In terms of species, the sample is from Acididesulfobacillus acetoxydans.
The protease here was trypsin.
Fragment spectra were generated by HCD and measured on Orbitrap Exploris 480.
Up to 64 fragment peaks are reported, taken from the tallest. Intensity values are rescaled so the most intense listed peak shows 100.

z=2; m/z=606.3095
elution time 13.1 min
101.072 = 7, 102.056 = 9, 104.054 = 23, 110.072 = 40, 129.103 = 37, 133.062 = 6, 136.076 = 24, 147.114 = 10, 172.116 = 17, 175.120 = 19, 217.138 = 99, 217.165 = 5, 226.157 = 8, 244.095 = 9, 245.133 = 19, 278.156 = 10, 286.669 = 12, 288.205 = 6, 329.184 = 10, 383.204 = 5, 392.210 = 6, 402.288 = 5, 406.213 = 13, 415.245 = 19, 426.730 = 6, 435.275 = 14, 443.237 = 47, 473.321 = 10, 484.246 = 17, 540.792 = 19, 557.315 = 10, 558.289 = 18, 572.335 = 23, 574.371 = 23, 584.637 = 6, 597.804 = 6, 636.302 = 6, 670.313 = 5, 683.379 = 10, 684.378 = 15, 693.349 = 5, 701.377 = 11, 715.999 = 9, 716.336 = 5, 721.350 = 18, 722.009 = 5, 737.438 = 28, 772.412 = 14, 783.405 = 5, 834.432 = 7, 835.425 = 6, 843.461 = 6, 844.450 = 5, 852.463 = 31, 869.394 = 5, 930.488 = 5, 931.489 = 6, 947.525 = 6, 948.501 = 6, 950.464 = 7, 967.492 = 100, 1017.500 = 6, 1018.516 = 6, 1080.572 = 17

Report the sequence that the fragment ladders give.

The precursor at m/z 606.3095, charge 2+, has a neutral mass of 1210.604 Da.

The y ions, taken from the C-terminus, build up from water plus a proton (19.018):
y1 175.120: +156.102 = R
y3 402.288: +227.168 = a gap (could be K + V, in either order)
y4 473.321: +71.033 = A
y5 574.371: +101.050 = T
y6 737.438: +163.067 = Y
y7 852.463: +115.025 = D
y8 967.492: +115.029 = D
y9 1080.572: +113.080 = L/I
Subtracting the last y ion from MH+: 131.04 = M

These steps get as far as MLDDYTA[gap 227.168]R, leaving the gaps open. L stands for leucine or isoleucine, which have the same mass.

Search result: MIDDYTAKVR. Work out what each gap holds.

227.168: KV, 227.163 by calculation
The whole peptide comes to 1210.602 Da, against 1210.604 measured.

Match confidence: 0.99
Matched peaks:
  104.054 imm M
  136.076 imm Y
  175.120 y1
  217.138 a2
  245.133 b2
  402.288 y3
  426.730 y7++
  473.321 y4
  484.246 y8++
  540.792 y9++
  574.371 y5
  597.804 p-NH3++
  737.438 y6
  835.425 y7-NH3
  852.463 y7
  950.464 y8-NH3
  967.492 y8
  1080.572 y9
Probably co-isolated: RAGSAPKDQAQDQETHGGATSSAAEHFLR/5 at m/z 605.50, with y2 288.205, y3 435.275, b5 443.237, y4 572.335, y5 701.377, y6 772.412, y8 930.488